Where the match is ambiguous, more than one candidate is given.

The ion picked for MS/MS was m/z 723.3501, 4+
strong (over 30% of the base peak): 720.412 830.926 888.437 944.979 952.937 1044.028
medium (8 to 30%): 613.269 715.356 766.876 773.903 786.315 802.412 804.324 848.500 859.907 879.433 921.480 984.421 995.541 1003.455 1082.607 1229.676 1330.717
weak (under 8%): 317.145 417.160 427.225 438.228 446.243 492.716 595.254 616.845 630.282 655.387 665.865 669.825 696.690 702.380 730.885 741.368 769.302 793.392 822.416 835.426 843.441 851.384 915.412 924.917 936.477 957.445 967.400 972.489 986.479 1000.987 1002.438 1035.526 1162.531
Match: GTGTANQC(+71.04)PTIDGGSETFSFKPGKYAGK (prob. 0.90)
Elemental formula: C125H192N34O43S; Theoretical neutral mass: 2889.3603 Da; Matched intensity: 70%; Backbone bonds with an ion: 15 of 27; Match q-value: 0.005; Protein match: Oxygen-evolving enhancer protein 1-1, chloroplastic (PSBO1, P23321); Protein's organism: Arabidopsis thaliana; Precursor neutral mass: 2889.371 Da
Fragment assignments:
y4 438.228
y7 +PGK 720.412
y8 +K 848.500
y10 +SF 1082.607
y11 +F 1229.676
y12 +T 1330.717
y12^2+ 665.865
y14^2+ +SE 773.903
y15^2+ +G 802.412
y16^2+ +G 830.926
y17^2+ +D 888.437
y18^2+ +I 944.979
y20^2+ +PT 1044.028
b4 317.145
b7 +ANQ 630.282
b8 +C(+71.04) 804.324
b10 +PT 1002.438
b27^3+ 915.412
y15-H2O^2+ 793.392
y16-NH3^2+ 822.416
y17-H2O^2+ 879.433
y18-NH3^2+ 936.477
y19-H2O^2+ 986.479
y20-NH3^2+ 1035.526
b7-NH3 613.269
b8-H2O 786.315
b10-H2O 984.421
internal-PGKY 446.243

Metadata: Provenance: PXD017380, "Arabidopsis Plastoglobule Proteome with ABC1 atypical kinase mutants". Sample from Arabidopsis thaliana. Sample details: strain: Col-0; time: 2.5 weeks growth; medium: soil, 16 hour photoperiod. Proteins were subjected to digestion with trypsin. Instrument: Q Exactive.